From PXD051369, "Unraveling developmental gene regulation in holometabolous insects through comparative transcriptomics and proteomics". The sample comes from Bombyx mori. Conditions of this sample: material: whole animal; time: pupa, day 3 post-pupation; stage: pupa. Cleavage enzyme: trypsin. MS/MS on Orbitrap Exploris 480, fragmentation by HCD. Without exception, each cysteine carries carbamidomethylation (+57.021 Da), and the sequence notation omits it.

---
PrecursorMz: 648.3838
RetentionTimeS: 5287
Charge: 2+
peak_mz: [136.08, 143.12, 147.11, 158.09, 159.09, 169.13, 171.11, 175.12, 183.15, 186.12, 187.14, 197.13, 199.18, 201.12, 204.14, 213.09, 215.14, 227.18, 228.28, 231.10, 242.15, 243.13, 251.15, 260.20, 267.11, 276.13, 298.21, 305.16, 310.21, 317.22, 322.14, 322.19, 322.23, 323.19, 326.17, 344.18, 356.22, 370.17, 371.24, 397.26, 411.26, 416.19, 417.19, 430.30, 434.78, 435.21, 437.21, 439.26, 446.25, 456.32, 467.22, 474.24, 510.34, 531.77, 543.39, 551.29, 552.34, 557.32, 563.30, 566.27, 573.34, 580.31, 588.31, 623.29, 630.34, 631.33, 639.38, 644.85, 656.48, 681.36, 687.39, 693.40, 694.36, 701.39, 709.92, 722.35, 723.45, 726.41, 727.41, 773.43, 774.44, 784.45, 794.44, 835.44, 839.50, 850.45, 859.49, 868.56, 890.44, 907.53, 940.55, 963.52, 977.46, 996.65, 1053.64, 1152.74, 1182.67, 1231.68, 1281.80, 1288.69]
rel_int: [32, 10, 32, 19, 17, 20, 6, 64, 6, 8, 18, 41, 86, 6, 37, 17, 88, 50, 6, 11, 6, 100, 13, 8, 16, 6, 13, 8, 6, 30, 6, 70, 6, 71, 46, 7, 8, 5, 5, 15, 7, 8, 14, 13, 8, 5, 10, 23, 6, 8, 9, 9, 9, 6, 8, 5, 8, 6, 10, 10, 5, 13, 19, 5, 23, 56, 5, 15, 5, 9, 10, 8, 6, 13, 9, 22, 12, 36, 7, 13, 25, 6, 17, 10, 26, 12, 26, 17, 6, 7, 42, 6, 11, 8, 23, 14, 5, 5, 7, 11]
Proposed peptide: LEITISELHIK
Posterior probability: 0.99
PTMs: none | Molecular formula: C59H102N14O18 | Intensity explained: 28% | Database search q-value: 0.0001 | Source protein: Paramyosin (100174848, B3VTP0) | Position in protein: 177-187 | Species: Bombyx mori | Neutral mass: 1294.753 Da
Annotated peaks: y1 = 147.11, a2 = 215.14, b2 = 243.13, y2 = 260.20, int EIT-H2O = 326.17, int EIT = 344.18, b3 = 356.22, y3 = 397.26, b4-H2O = 439.26, int SELH = 467.22, y4 = 510.34, b5-H2O = 552.34, y5 = 639.38, y6 = 726.41, y7 = 839.50, y8 = 940.55, y9 = 1053.64, y10 = 1182.67
Another precursor seems to contribute: LLAVEHEGVKPDILILGK [z=3] - y2 = 204.14, b2 = 227.18, b3 = 298.21, y3 = 317.22, y4 = 430.30, y9 = 996.65, y11 = 1152.74, b12 = 1288.69